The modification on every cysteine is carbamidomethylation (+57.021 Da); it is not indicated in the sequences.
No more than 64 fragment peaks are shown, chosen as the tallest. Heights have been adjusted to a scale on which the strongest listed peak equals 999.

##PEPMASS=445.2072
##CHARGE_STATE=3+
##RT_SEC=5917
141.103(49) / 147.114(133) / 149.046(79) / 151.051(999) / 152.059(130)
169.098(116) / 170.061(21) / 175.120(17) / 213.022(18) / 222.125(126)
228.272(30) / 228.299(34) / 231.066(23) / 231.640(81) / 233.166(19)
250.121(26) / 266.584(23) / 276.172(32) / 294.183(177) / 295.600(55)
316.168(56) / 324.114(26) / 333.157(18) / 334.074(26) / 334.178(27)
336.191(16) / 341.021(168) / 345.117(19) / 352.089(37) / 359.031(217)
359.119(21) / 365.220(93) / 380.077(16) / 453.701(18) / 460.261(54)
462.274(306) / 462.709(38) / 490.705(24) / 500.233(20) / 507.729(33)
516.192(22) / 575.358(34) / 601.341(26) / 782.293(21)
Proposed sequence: no reliable match
Observed mass: 1332.600 Da

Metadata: Source organism: Bombyx mori. Sample conditions: material: whole animal; time: egg, freshly laid (white); stage: egg. Proteolysis was carried out with trypsin. Fragmentation: HCD; instrument: Orbitrap Exploris 480.